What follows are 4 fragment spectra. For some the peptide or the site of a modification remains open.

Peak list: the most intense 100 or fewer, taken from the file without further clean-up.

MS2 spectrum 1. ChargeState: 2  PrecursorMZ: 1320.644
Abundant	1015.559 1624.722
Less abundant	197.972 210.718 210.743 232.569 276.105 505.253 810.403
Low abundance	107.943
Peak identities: nothing assigned
Proposed sequence: unknown
Precursor neutral mass: 2639.273 Da

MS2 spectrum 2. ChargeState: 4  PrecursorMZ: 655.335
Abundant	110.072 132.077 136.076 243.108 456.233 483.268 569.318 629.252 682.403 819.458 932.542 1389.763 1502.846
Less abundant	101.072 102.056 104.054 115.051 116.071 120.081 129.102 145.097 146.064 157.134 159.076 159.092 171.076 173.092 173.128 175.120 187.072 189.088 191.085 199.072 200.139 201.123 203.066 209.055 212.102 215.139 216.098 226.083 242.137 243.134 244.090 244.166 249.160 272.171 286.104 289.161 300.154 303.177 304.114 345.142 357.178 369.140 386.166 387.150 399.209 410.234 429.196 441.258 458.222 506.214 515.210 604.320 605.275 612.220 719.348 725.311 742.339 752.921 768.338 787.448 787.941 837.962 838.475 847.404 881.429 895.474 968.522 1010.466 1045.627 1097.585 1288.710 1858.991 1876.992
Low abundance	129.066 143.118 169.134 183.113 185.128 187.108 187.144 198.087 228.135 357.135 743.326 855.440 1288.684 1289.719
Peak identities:
  175.12 y1
  399.21 y3
  456.23 y4
  569.32 y5
  682.40 y6
  228.14 y6^3
  819.46 y7
  410.23 y7^2
  932.54 y8
  1045.63 y9
  1288.71 y11
  1389.76 y12
  1502.85 y13
  787.45 y14^2
  837.96 y15^2
  895.47 y16^2
  1876.99 y17
  243.11 b2
  386.17 b3
  515.21 b4
  629.25 b5
  742.34 b6
  1858.99 y17-H2O
  226.08 b2-NH3
  369.14 b3-NH3
  612.22 b5-NH3
  725.31 b6-NH3
  145.10 int(TA-CO)
  157.13 int(AL-CO)
  173.09 int(TA)
  173.13 int(IS-CO)
  183.11 int(IS-H2O)
  185.13 int(AL)
  187.14 int(LT-CO)
  198.09 int(TN-H2O)
  201.12 int(IS)
  203.07 int(SD)
  215.14 int(LT)
  216.10 int(TN)
  243.13 int(EL)
  286.10 int(SDT-H2O)
  304.11 int(SDT)
  345.14 int(TNE)
  357.18 int(ENI)
  387.15 int(E(+14.02)EN)
  458.22 int(LTNE)
  101.07 imm Q
  102.06 imm E
  110.07 imm H
  1289.72 y11+i
Proposed sequence: NQE(+14.02)ENISDTALTNELIHLLGHSR
Match probability: 0.90
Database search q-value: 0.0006 | Precursor neutral mass: 2617.311 Da

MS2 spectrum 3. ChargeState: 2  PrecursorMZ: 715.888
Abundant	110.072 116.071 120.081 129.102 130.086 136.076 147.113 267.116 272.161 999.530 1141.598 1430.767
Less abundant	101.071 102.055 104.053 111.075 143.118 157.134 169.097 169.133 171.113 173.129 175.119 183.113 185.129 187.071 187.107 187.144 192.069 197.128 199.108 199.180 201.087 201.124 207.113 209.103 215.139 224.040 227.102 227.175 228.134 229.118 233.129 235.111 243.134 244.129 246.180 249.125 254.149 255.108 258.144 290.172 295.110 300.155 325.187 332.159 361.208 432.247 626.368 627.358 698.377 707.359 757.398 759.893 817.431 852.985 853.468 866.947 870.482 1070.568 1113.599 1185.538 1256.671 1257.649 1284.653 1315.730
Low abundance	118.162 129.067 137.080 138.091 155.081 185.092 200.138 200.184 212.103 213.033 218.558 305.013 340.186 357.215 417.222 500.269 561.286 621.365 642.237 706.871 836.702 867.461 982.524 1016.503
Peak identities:
  147.11 y1
  290.17 y2
  361.21 y3
  432.25 y4
  561.29 y5
  1315.73 y12
  626.37 b6
  757.40 b7
  870.48 b8
  999.53 b9
  500.27 b9^2
  1070.57 b10
  1141.60 b11
  1284.65 b12
  129.10 y1-H2O
  130.09 y1-NH3
  272.16 y2-H2O
  255.11 b2-NH3
  853.47 b8-NH3
  1256.67 a12
  706.87 prec-H2O^2
  1430.77 prec
  102.06 imm E
  104.05 imm M
Proposed sequence: DRIGLAMIEAAE(+14.02)K
Match probability: 0.90
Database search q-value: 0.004 | Precursor neutral mass: 1429.761 Da

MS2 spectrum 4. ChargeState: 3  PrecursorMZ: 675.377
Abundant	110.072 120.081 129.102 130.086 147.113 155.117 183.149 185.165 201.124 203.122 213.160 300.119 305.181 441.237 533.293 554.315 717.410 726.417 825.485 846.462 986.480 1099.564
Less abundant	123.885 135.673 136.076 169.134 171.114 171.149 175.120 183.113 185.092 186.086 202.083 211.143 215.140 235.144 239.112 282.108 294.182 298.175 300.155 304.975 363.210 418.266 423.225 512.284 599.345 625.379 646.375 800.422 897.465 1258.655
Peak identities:
  147.11 y1
  294.18 y2
  512.28 y4
  625.38 y5
  726.42 y6
  825.49 y7
  599.35 b5
  800.42 b7
  986.48 b9
  1099.56 b10
  129.10 y1-H2O
  130.09 y1-NH3
  300.16 int(ADL)
  120.08 imm F
Proposed sequence: ERLSISNADLVVTLAFFK picked at isotope +1
Match probability: 0.99
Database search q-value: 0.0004 | Precursor neutral mass: 2023.109 Da (M+1 peak)

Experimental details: The sample was prepared from Bacillus subtilis subsp. subtilis str. 168. Digestion of the proteins employed trypsin. MS/MS acquired on Q Exactive.